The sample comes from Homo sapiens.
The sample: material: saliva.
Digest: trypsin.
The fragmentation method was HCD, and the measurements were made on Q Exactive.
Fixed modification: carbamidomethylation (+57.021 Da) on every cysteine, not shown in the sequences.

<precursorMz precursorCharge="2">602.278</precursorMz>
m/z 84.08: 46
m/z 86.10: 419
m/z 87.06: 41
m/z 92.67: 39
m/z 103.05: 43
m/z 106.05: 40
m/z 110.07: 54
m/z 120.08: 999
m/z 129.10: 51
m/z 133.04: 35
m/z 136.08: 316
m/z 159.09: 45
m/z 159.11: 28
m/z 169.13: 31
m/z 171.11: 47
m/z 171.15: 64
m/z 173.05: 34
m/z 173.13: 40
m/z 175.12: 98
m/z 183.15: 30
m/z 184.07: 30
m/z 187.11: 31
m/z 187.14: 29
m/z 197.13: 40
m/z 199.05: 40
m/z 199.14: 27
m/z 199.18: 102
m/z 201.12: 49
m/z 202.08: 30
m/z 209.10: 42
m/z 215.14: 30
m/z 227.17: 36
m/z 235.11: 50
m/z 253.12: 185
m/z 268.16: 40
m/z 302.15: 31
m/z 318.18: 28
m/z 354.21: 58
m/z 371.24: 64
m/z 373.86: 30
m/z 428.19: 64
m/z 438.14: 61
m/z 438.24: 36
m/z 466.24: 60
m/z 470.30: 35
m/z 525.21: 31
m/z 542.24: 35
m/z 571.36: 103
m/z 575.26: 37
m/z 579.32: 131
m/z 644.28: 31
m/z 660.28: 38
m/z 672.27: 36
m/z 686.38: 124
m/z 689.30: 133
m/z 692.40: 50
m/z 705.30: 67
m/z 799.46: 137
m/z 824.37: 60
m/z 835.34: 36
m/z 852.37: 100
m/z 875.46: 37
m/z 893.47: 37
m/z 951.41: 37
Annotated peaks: 106.05: y1, 253.12: y2, 302.15: b3, 575.26: b5, 689.30: b6, 852.37: b7, 235.11: y2-18, 672.27: b6-17, 835.34: b7-17, 824.37: a7, 171.11: internal GL, 268.16: internal PGL, 428.19: internal PGLC, 438.14: internal CNY, 542.24: internal PGLCN, 705.30: internal PGLCNY, 86.10: imm(L/I), 87.06: imm(N), 120.08: imm(F), 133.04: imm(C(cam)), 136.08: imm(Y)
Possible peptides:
#1 FPGLCNYVFS - near certain
Molecular formula: C57H78N12O15S | Monoisotopic mass: 1202.5430 Da | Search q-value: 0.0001 | Neutral mass: 1202.541 Da | Cleavage: one end was not made by the enzyme | Order taken from the database: F1-G3, L4-C5